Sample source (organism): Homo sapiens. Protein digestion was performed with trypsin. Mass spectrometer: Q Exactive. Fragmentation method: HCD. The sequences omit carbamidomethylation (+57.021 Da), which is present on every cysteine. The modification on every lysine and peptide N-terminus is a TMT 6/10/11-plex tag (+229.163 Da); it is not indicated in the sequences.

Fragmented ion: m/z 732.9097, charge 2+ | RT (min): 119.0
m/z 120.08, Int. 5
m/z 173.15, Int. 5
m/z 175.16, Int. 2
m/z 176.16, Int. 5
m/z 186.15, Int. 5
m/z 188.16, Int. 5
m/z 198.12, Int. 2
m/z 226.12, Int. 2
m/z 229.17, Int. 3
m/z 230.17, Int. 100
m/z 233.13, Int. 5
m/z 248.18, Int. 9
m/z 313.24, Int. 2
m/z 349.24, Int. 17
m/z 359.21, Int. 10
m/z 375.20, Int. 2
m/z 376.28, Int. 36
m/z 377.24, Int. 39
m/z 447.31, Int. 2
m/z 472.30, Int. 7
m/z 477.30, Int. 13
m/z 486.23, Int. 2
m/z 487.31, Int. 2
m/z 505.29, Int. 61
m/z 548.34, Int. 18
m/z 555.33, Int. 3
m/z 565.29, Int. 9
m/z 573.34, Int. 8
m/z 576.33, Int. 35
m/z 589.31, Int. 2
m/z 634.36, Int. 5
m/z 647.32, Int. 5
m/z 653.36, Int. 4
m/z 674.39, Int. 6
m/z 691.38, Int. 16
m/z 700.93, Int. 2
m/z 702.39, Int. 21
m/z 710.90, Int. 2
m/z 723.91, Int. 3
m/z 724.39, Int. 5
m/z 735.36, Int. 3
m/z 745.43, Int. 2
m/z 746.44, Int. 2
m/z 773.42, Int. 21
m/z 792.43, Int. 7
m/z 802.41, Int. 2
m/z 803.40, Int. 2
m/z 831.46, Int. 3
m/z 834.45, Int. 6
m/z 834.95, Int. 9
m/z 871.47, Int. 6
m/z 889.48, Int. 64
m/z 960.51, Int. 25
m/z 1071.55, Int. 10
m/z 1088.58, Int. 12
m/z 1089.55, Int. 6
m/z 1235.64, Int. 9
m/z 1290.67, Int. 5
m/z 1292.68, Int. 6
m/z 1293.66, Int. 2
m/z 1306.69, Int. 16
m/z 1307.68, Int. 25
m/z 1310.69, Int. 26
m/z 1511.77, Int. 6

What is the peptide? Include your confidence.
FQAPTGEEK, 99%

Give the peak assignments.
120.08 is immonium F; 230.17 is intact tag; 349.24 is a1; 376.28 is y1; 377.24 is b1; 477.30 is a2; 487.31 is y2-H2O; 505.29 is b2; 548.34 is a3; 576.33 is b3; 634.36 is y3; 691.38 is y4; 723.91 is precursor-H2O^2; 724.39 is precursor-NH3^2; 792.43 is y5; 831.46 is b6; 871.47 is y6-H2O; 889.48 is y6; 1088.58 is y8; 1089.55 is b8

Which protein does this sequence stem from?
Pleckstrin homology domain-containing family O member 2 (PLEKHO2, Q8TD55), residues 99 to 107.

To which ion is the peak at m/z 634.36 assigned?
The ion at m/z 634.36 is y3, corresponding to the last 3 residues (EEK), charge 1+.